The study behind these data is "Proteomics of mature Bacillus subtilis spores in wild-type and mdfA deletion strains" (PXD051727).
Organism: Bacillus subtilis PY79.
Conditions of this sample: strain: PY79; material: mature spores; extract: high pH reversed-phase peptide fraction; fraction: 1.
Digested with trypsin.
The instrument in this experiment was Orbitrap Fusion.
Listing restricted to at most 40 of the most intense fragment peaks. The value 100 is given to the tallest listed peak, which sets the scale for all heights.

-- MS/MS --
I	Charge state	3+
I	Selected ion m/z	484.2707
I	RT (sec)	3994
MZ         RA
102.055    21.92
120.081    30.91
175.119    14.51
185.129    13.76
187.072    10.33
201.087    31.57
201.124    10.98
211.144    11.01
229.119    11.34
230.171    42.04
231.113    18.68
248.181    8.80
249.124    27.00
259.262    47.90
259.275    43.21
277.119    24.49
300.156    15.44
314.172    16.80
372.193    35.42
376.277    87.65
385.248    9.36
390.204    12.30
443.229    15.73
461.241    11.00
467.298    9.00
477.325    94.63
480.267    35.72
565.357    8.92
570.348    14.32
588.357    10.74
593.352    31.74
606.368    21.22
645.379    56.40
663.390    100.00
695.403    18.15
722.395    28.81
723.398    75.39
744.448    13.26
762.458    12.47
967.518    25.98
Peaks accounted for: y1 = 376.277, y2 = 477.325, y3 = 606.368, y4 = 663.390, y5 = 762.458, b2 = 277.119, b3 = 390.204, b4 = 461.241, y3-H2O = 588.357, y4-H2O = 645.379, y5-H2O = 744.448, b3-H2O = 372.193, b4-H2O = 443.229, a1 = 102.055, a2 = 249.124, internal LA = 185.129, internal GE = 187.072, internal AE = 201.087, internal EV-CO = 201.124, internal EV = 229.119, internal AEV = 300.156, internal LAE = 314.172, imm F = 120.081, tag ion = 230.171
Sequences that fit: {"EFLAEVVGETK[TMT6plex]": "very strong"}
Calculated mass: 1449.7918 Da | Precursor mass error: -1.1 ppm | Protein match: Spore coat protein E (cotE, P14016) | Taxon: Bacillus subtilis | Precursor neutral mass: 1449.790 Da | Order taken from the database: E1-F2, E5-V6